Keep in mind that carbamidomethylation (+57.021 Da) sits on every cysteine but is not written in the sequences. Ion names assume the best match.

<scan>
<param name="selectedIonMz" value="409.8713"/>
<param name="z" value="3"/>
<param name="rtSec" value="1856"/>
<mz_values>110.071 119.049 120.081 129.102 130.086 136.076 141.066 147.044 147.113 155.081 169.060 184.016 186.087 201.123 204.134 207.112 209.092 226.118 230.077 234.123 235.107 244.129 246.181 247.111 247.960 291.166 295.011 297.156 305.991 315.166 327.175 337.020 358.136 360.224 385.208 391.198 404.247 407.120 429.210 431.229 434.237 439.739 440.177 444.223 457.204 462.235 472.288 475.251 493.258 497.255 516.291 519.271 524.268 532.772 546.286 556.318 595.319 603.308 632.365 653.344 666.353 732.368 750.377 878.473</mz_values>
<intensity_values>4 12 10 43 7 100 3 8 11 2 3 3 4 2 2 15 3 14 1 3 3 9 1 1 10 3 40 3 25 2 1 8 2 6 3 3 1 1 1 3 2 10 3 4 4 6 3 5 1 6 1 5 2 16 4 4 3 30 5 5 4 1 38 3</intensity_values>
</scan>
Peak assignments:
ion	m/z
immonium F	120.081
y1-H2O	129.102
y1-NH3	130.086
immonium Y	136.076
y1	147.113
a2	207.112
int DN	230.077
b2	235.107
int DK	244.129
y2	246.181
int ADK	315.166
int GADN	358.136
y3	360.224
int DKF	391.198
y8-NH3++	431.229
y8++	439.739
int ADKF	462.235
y4	475.251
y9++	497.255
y10++	532.772
y5	546.286
y6	603.308
y7-H2O	732.368
y7	750.377
y8	878.473
Ranked matches:
1. YADKFGADNVK, probability 0.99
Mods: none | Calculated monoisotopic mass: 1226.5932 Da | Explained intensity: 62% | Bond coverage: 10 of 10 | From protein: Dedicator of cytokinesis protein 10 (DOCK10, Q96BY6) | Protein's organism: Homo sapiens | Observed mass: 1226.592 Da | Order taken from the database: none

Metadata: The sample originates from Homo sapiens. MS2 fragmentation method: HCD.